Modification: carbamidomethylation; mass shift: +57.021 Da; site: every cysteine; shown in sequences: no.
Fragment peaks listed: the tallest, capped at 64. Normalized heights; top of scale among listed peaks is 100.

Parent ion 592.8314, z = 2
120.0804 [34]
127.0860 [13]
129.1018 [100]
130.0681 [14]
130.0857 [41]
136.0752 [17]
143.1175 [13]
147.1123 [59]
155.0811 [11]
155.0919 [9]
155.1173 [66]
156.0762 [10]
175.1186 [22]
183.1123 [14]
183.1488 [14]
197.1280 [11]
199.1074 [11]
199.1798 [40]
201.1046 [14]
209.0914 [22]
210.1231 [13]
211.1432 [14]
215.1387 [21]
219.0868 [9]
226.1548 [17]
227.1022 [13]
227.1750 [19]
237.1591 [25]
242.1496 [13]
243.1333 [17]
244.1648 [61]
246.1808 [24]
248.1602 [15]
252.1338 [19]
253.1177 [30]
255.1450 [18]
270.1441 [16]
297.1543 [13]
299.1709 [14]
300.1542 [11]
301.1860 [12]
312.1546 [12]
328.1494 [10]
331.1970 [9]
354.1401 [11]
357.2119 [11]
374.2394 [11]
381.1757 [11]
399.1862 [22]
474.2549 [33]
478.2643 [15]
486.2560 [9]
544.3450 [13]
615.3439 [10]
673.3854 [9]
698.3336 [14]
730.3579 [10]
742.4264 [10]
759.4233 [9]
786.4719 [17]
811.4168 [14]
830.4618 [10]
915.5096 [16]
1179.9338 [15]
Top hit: (+26)-DKELEGLQVK (confidence 0.85)
PTMs: an acetaldehyde adduct on the N-terminus
Precursor error: +2.9 ppm
Matched intensity: 39%
Bonds covered: 8 of 9
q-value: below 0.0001
From protein: Alpha-taxilin (TXLNA, P40222)
Protein positions: 454-463
Organism: Homo sapiens
Order taken from the database: D1-K2
Ions assigned: 129.1018 is y1-H2O+; 130.0857 is y1-NH3+; 147.1123 is y1+; 242.1496 is a2+; 246.1808 is y2+; 252.1338 is b2-H2O+; 253.1177 is b2-NH3+; 270.1441 is b2+; 299.1709 is internal GLQ; 300.1542 is internal LEG; 312.1546 is b5-H2O++; 357.2119 is y3-NH3+; 374.2394 is y3+; 381.1757 is b3-H2O+; 399.1862 is b3+; 544.3450 is y5+; 673.3854 is y6+; 698.3336 is b6+; 786.4719 is y7+; 811.4168 is b7+; 915.5096 is y8+

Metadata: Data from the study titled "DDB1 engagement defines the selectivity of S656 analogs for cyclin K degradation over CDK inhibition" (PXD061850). Species of origin: Homo sapiens. Sample details: strain: OCI-AML5; material: cells. Peptides were produced with trypsin as the protease. How were the spectra acquired? On Q Exactive HF, using HCD.